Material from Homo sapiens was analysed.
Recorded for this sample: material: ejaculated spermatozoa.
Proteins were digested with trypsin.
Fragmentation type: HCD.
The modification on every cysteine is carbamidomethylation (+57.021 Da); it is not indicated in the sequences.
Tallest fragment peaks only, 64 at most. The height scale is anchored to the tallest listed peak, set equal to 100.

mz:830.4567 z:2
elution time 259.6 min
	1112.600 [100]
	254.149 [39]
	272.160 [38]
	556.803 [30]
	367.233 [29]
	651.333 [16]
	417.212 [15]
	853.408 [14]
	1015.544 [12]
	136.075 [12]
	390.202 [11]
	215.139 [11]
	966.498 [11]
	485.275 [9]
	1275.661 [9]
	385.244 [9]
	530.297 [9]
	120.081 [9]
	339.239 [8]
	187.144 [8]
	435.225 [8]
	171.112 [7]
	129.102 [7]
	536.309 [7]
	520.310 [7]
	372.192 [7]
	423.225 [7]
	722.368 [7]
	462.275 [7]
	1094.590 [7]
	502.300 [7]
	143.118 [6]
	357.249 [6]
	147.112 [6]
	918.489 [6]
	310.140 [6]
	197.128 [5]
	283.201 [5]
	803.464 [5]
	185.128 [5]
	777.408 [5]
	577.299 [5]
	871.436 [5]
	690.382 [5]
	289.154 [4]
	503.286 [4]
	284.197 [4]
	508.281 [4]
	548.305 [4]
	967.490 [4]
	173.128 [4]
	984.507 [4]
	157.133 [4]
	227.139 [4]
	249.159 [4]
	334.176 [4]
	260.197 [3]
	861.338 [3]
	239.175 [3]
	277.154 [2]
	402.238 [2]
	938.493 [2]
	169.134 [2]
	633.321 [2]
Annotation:
* 147.112 = y(1) +K
* 260.197 = y(2) +L
* 462.275 = y(4) +AM
* 577.299 = y(5) +D
* 690.382 = y(6) +L
* 803.464 = y(7) +I
* 402.238 = y(7)^2+
* 918.489 = y(8) +D
* 1015.544 = y(9) +P
* 508.281 = y(9)^2+
* 1112.600 = y(10) +P
* 556.803 = y(10)^2+
* 1275.661 = y(11) +Y
* 171.112 = b(2) +GL
* 272.160 = b(3) +T
* 385.244 = b(4) +L
* 548.305 = b(5) +Y
* 129.102 = y(1)-H2O
* 1094.590 = y(10)-H2O
* 254.149 = b(3)-H2O
* 367.233 = b(4)-H2O
* 530.297 = b(5)-H2O
* 143.118 = a(2)
* 357.249 = a(4)
* 520.310 = a(5)
* 187.144 = internal LT-CO
* 197.128 = internal LT-H2O
* 215.139 = internal LT
* 249.159 = internal LY-CO
* 277.154 = internal LY
* 310.140 = internal PPD
* 423.225 = internal PPDI
* 536.309 = internal PPDIL
* 651.333 = internal PPDILD
* 136.075 = Y immonium
Match: GLTLYPPDILDAMLK
Confidence: confident
Also possible: none found
Formula: C77H126N16O22S; Protein match: Cilia- and flagella-associated protein 65 (CFAP65, Q6ZU64); Position in protein: 586-600; Measured neutral mass: 1658.899 Da; Residues whose order the peaks leave open: G1-L2, A12-M13